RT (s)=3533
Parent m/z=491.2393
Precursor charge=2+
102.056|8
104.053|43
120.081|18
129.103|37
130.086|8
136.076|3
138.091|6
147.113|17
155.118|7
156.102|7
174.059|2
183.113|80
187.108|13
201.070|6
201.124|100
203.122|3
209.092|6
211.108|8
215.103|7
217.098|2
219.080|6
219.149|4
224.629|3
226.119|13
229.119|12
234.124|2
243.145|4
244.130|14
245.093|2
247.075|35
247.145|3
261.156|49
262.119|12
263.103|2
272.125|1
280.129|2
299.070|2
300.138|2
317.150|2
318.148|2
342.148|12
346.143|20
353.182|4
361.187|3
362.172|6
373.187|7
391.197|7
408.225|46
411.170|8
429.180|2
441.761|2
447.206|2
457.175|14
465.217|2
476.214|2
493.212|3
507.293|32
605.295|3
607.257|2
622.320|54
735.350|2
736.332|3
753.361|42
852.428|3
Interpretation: EVMDVFNK (prob. 99%)
Modified residues: none
Elemental formula: C43H68N10O14S
Precursor error: +0.3 ppm
Bonds covered: 7 of 7
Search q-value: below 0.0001
Observed mass: 980.464 Da
Residues the ladder does not order: none
Annotation: [(102.06, "a1"), (104.05, "Imm-M"), (120.08, "Imm-F"), (129.10, "y1-H2O"), (130.09, "y1-NH3"), (147.11, "y1"), (187.11, "DV-CO internal"), (201.12, "a2"), (211.11, "b2-H2O"), (215.10, "DV internal"), (219.08, "MD-CO internal"), (219.15, "VF-CO internal"), (229.12, "b2"), (234.12, "FN-CO internal"), (243.15, "y2-H2O"), (244.13, "y2-NH3"), (247.08, "MD internal"), (247.15, "VF internal"), (261.16, "y2"), (262.12, "FN internal"), (342.15, "b3-H2O"), (346.14, "VMD internal"), (361.19, "VFN internal"), (362.17, "DVF internal"), (391.20, "y3-NH3"), (408.23, "y3"), (457.18, "b4-H2O"), (476.21, "DVFN internal"), (493.21, "MDVF internal"), (507.29, "y4"), (605.30, "y5-NH3"), (622.32, "y5"), (735.35, "y6-H2O"), (736.33, "y6-NH3"), (753.36, "y6"), (852.43, "y7")]

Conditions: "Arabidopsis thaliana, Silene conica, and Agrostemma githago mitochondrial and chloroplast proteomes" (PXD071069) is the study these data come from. The sample: organism: Arabidopsis thaliana; strain: Col-0; material: purified chloroplasts from rosette leaves; time: about 9 weeks after sowing; medium: potting mix, short day (10 h light); extract: PreOmics iST lysis, S-trap tryptic digest. The protease here was trypsin. Which instrument and fragmentation? Q Exactive HF and HCD.